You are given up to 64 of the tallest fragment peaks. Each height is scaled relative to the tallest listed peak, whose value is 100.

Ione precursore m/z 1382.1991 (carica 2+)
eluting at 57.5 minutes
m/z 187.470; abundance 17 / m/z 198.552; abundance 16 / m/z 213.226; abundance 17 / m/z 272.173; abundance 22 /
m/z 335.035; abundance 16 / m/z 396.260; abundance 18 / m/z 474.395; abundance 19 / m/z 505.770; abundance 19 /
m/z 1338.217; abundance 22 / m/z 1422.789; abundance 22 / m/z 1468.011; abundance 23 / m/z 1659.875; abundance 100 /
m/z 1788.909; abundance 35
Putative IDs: {"SSVTAGVMELEPLTEGEYWLSLVPR": "60%"}
Peak annotations:
y2 272.173
y14 1659.875
y15 1788.909

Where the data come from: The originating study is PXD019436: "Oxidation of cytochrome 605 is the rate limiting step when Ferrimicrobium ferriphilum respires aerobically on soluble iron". The origin of the sample is Ferrimicrobium acidiphilum DSM 19497. The sample: strain: DSM 19497; material: cells. Enzymatic digestion was performed using trypsin. Precursors were fragmented using HCD; instrument: Orbitrap Fusion.